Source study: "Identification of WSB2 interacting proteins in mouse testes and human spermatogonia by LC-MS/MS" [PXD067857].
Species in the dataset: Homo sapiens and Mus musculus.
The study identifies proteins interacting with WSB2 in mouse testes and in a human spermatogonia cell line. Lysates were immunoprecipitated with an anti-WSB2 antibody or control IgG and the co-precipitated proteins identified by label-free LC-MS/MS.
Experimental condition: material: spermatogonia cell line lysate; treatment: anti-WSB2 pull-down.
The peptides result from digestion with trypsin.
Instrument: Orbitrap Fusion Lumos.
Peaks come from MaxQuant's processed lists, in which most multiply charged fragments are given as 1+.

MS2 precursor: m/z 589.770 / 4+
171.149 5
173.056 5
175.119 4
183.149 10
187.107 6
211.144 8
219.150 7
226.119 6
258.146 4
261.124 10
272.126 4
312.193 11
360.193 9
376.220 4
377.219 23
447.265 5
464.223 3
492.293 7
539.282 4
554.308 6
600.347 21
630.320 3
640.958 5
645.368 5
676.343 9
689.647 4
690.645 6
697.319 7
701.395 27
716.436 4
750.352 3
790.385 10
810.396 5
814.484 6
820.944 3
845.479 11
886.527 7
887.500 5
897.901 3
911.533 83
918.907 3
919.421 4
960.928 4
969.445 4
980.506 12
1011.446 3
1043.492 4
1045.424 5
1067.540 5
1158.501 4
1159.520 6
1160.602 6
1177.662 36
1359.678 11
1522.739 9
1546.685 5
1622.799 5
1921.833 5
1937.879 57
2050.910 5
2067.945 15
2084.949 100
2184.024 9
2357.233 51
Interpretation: GDVFTC(cam)SVMHE(-h2o)ALHNHYTQK
Estimated confidence: 50%
Other contenders: GDVFTC(cam)S(-h2o)VMHEALHNHYTQK (25%); GDVFT(-h2o)C(cam)SVMHEALHNHYTQK (10%); something else (15%)
The doubt is over which residue is modified.
Fragment matches (best match):
171.149 5 ?
173.056 5 b2
175.119 4 ?
183.149 10 ?
187.107 6 ?
211.144 8 ?
219.150 7 ?
226.119 6 y5 3+
258.146 4 y2-NH3
261.124 10 ?
272.126 4 b3
312.193 11 ?
360.193 9 ?
376.220 4 y3
377.219 23 ?
447.265 5 ?
464.223 3 y7 2+
492.293 7 ?
539.282 4 y4
554.308 6 ?
600.347 21 ?
630.320 3 ?
640.958 5 ?
645.368 5 ?
676.343 9 y5
689.647 4 ?
690.645 6 ?
697.319 7 ?
701.395 27 ?
716.436 4 ?
750.352 3 ?
790.385 10 y6
810.396 5 ?
814.484 6 ?
820.944 3 ?
845.479 11 ?
886.527 7 ?
887.500 5 ?
897.901 3 ?
911.533 83 ?
918.907 3 y15 2+
919.421 4 ?
960.928 4 y16-NH3 2+
969.445 4 y16 2+
980.506 12 ?
1011.446 3 ?
1043.492 4 ?
1045.424 5 ?
1067.540 5 ?
1158.501 4 ?
1159.520 6 ?
1160.602 6 ?
1177.662 36 ?
1359.678 11 ?
1522.739 9 ?
1546.685 5 ?
1622.799 5 ?
1921.833 5 ?
1937.879 57 y16
2050.910 5 ?
2067.945 15 y17-NH3
2084.949 100 y17
2184.024 9 y18
2357.233 51 ?